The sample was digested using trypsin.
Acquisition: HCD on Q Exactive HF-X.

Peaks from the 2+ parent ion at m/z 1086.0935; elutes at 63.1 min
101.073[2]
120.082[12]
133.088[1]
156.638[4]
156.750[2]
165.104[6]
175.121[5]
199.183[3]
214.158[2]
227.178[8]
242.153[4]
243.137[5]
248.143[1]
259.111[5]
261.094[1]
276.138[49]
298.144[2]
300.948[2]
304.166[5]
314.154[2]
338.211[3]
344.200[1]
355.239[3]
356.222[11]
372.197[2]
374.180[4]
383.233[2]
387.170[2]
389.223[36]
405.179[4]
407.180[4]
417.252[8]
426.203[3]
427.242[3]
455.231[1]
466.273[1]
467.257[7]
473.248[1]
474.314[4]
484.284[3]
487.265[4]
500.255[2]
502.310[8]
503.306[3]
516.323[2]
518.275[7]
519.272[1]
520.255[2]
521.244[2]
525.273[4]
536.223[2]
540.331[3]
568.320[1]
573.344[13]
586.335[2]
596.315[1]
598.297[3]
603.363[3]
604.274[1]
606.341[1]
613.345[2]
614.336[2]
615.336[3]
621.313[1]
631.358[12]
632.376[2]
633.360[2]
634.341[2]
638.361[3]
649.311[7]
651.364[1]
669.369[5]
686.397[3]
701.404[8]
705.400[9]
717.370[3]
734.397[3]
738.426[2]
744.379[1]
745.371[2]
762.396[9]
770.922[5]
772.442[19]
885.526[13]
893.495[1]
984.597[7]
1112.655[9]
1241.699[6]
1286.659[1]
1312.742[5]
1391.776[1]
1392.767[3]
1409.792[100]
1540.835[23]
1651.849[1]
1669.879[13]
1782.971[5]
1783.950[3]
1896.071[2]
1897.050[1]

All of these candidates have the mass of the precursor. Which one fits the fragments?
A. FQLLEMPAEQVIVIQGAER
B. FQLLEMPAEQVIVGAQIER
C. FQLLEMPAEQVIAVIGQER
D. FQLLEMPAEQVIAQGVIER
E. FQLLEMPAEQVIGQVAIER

Candidate D. b and y ions matched: 19 for A, 20 for B, 20 for C, 23 for D and 20 for E.

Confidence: 99%
Matched peaks:
  101.073 immonium Q
  120.082 immonium F
  175.121 y1
  199.183 internal LL-CO
  214.158 internal QL-CO
  227.178 internal LL
  242.153 internal QL
  243.137 internal LE
  248.143 a2
  259.111 b2-NH3
  261.094 internal EM
  276.138 b2
  298.144 internal PAE
  304.166 y2
  338.211 internal LLE-H2O
  355.239 internal QLL
  356.222 internal LLE
  372.197 b3-NH3
  374.180 internal LEM
  389.223 b3
  417.252 y3
  426.203 internal PAEQ
  474.314 a4
  484.284 y9-NH3^2
  487.265 internal LLEM
  502.310 b4
  516.323 y4
  525.273 internal PAEQV
  573.344 y5
  603.363 a5
  613.345 b5-H2O
  631.358 b5
  638.361 internal PAEQVI
  701.404 y6
  705.400 y13^2
  734.397 a6
  744.379 b6-H2O
  745.371 b6-NH3
  762.396 b6
  770.922 y14^2
  772.442 y7
  885.526 y8
  984.597 y9
  1112.655 y10
  1241.699 y11
  1286.659 b11
  1312.742 y12
  1391.776 y13-H2O
  1392.767 y13-NH3
  1409.792 y13
  1540.835 y14
  1669.879 y15
  1782.971 y16